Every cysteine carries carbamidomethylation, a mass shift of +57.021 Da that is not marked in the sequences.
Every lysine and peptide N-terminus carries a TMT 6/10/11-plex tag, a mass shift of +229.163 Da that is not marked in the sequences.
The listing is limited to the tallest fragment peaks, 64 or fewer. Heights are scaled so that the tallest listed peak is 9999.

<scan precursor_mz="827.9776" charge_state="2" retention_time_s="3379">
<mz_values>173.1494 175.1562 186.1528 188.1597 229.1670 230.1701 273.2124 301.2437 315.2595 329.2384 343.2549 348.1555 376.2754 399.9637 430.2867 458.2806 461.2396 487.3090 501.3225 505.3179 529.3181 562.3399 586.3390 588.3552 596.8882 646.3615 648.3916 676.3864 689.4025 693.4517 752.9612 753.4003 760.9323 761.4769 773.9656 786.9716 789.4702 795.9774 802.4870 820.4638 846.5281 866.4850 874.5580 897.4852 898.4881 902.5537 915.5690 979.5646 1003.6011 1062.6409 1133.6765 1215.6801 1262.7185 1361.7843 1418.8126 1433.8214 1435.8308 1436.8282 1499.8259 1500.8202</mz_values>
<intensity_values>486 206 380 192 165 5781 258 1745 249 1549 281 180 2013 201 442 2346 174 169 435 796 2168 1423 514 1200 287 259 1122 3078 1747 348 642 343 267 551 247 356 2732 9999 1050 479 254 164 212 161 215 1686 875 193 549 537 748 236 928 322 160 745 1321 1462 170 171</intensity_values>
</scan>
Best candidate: VEAFLITM[Oxidation]EK (0.99)
Modifications: oxidation on M8 | Calculated mass: 1653.9417 Da | Precursor error: -0.7 ppm | Share of listed intensity explained: 79%
What each peak is: 376.2754 is y1+, 505.3179 is y2+, 753.4003 is y4+, 866.4850 is y5+, 979.5646 is y6+, 329.2384 is b1+, 458.2806 is b2+, 529.3181 is b3+, 676.3864 is b4+, 789.4702 is b5+, 902.5537 is b6+, 1003.6011 is b7+, 487.3090 is y2-H2O+, 588.3552 is y3-CH4SO+, 689.4025 is y4-CH4SO+, 802.4870 is y5-CH4SO+, 915.5690 is y6-CH4SO+, 1062.6409 is y7-CH4SO+, 1133.6765 is y8-CH4SO+, 1262.7185 is y9-CH4SO+, 1215.6801 is b9-CH4SO+, 301.2437 is a1+, 430.2867 is a2+, 501.3225 is a3+, 648.3916 is a4+, 761.4769 is a5+, 874.5580 is a6+, 795.9774 is precursor-CH4SO++, 348.1555 is internal EAF, 461.2396 is internal EAFL, 230.1701 is cleaved tag

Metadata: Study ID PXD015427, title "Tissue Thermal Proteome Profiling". Sample organism: Rattus norvegicus. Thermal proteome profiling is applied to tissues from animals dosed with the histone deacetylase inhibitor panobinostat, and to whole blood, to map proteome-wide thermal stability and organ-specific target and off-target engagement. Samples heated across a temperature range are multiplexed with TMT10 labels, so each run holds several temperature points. Digestion of the proteins employed trypsin. Mass spectrometer: Q Exactive. Fragmentation method: HCD.